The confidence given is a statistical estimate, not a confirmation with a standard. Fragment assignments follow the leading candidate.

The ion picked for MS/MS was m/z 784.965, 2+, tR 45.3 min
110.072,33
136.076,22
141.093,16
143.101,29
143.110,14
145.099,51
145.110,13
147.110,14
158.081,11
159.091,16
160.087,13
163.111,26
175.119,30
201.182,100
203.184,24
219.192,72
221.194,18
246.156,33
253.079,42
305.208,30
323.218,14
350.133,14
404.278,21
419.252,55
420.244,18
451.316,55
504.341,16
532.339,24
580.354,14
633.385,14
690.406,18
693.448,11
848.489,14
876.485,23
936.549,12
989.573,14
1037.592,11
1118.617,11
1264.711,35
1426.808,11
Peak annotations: y(1) 451.316, y(2) 580.354, y(3) 693.448, y(5) 936.549, y(6) 1037.592, b(1) 419.252, b(2) 532.339, b(3) 633.385, b(4) 690.406, b(5) 876.485, b(6) 989.573, b(7) 1118.617, a(2) 504.341, a(5) 848.489, imm(W) 159.091
Suggested sequence: (+304.21)-NLTGWLEK(+304.21)
Confidence in the match: secure
Competing matches: nothing close
Mods: an iTRAQ 8-plex tag on the N-terminus and an iTRAQ 8-plex tag on K8
Explained intensity: 30%
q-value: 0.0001
Source protein: Myosin heavy chain type 1 (MYH1, K4Q111)
Protein positions: 590-597
Taxon: Penaeus vannamei
Cleavage: one end was not made by the enzyme

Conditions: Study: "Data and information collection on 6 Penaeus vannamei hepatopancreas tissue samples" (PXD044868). The sample was sourced from Penaeus vannamei. The sample: material: hepatopancreas; treatment: white spot syndrome virus infection; time: 12 h post infection. The protease used was trypsin. Data were collected on Q Exactive HF.